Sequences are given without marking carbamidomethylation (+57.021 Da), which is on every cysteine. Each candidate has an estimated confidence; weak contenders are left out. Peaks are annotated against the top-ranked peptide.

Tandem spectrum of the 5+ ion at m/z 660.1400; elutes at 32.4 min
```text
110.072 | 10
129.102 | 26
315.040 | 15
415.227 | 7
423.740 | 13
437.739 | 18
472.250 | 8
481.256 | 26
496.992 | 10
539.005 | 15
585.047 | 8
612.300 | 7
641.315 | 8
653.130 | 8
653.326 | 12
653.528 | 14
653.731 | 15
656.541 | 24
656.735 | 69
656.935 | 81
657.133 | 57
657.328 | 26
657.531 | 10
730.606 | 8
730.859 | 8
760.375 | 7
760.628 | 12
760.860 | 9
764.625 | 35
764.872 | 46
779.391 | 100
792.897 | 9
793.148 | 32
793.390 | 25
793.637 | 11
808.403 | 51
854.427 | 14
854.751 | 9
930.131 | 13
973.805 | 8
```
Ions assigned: 779.391: y21(3+); 808.403: y22(3+) +S; 437.739: b7(2+); 481.256: b8(2+) +S; 472.250: b8-H2O(2+); 656.541: parent-H2O(5+); 656.735: parent-NH3(5+); 110.072: imm. H; 656.935: parent-NH3(5+) M+1; 657.133: parent-NH3(5+) M+2; 657.328: parent-NH3(5+) M+3
Sequence: KLHMNLHSPGVRPEVENRPPETQASETSR (prob. 0.60)
Precursor neutral mass: 3295.664 Da

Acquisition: This one is from Homo sapiens. Proteolysis: trypsin. Fragmentation technique: HCD.